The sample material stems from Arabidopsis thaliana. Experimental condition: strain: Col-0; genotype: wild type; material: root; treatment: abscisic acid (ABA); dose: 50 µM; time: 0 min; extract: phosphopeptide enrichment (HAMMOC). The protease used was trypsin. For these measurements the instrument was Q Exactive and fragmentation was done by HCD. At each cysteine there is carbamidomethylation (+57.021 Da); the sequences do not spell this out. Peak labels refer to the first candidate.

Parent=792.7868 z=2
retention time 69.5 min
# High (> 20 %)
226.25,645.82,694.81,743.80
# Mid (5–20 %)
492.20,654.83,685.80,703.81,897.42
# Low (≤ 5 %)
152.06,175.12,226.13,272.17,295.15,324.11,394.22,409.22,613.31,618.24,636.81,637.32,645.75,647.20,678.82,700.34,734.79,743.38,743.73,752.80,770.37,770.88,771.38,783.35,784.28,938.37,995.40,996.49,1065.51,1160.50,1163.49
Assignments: 175.12: y1, 409.22: y3, 613.31: y5, 700.34: y6, 771.38: y7, 938.37: y8, 995.40: y9, 324.11: b2, 647.20: b5, 897.42: y9-H3PO4, 996.49: y10-H3PO4, 1163.49: y11-H3PO4, 226.13: b2-H3PO4, 492.20: b4-H3PO4, 743.80: parent-H3PO4++, 784.28: parent-NH3++
Leading candidate: RS(ph)S(ph)VGS(ph)ASGFSFR (55%)